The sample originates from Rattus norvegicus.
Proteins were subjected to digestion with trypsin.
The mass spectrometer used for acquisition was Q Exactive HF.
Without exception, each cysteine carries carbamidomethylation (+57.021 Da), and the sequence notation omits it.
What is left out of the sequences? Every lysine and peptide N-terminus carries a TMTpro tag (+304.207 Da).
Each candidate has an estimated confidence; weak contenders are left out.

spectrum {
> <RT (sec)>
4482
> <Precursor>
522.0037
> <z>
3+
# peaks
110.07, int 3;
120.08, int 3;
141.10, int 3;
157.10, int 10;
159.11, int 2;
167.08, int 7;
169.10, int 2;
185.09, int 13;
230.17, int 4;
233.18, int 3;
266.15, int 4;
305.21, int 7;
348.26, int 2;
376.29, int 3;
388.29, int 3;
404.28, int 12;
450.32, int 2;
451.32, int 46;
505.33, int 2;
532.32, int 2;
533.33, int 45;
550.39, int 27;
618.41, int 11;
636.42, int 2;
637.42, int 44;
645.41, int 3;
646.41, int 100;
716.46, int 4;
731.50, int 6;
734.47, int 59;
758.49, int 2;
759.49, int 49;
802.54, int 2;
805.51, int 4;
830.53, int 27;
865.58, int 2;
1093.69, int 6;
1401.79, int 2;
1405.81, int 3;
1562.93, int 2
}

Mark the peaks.
AP-CO internal 141.10
PS-CO internal 157.10
PS-H2O internal 167.08
AP internal 169.10
PS internal 185.09
whole tag 305.21
a1+ 376.29
b1+ 404.28
y1+ 451.32
a2+ 505.33
b2+ 533.33
y2+ 550.39
a3+ 618.41
y3+ 637.42
b3+ 646.41
y4-H2O+ 716.46
a4+ 731.50
y4+ 734.47
b4+ 759.49
a5+ 802.54
y5+ 805.51
b5+ 830.53

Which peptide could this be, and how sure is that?
VELLAPSVK (confidence 0.99)

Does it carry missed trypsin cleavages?
None present.

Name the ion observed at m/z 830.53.
The peak at m/z 830.53 is the ion b5+, which here means the first 5 residues (VELLA), charge 1+.

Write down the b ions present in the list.
b1, b2, b3, b4 and b5.